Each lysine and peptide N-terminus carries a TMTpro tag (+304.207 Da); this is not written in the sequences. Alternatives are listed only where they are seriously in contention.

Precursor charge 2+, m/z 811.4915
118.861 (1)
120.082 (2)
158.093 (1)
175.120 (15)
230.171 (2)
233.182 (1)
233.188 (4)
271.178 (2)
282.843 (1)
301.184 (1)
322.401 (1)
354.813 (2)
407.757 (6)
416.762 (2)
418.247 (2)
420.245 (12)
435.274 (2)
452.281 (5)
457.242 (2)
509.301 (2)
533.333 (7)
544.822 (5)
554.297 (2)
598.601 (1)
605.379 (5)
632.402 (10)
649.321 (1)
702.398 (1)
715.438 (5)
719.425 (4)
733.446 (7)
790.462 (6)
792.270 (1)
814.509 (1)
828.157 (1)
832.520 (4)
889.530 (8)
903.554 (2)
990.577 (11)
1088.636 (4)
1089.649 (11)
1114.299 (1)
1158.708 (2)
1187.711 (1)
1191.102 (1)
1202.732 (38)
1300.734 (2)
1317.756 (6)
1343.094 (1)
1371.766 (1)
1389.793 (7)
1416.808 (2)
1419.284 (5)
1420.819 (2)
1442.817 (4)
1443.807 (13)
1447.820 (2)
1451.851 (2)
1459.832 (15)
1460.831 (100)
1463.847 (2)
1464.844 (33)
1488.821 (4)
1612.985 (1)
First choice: DIVTVANAVFLR 0.99
PTMs: only the fixed ones; Molecular formula: C68[13C]7H125N17[15N]2O20; Intensity explained: 41%; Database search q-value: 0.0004; Source protein: Glia-derived nexin (Serpine2, Q07235); Location: 106-117; Organism: Mus musculus; Neutral mass: 1620.968 Da
Peak identities:
F immonium: 120.082
y1-NH3: 158.093
y1: 175.120
y2-NH3: 271.178
y3-NH3: 418.247
b1: 420.245
y3: 435.274
b2: 533.333
y5: 605.379
b3: 632.402
y6-NH3: 702.398
b4-H2O: 715.438
y6: 719.425
b4: 733.446
y7: 790.462
b5-H2O: 814.509
b5: 832.520
y8: 889.530
b6: 903.554
y9: 990.577
b8: 1088.636
y10: 1089.649
b9: 1187.711
y11: 1202.732
b10-NH3: 1317.756

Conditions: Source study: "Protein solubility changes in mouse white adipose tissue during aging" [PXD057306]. Sample source (organism): Mus musculus. Experimental condition: run type: fraction series; material: white adipose tissue; fraction: basic pH reverse phase fraction 12. Proteolytic enzyme: trypsin. Precursors were fragmented using HCD; instrument: Q Exactive HF.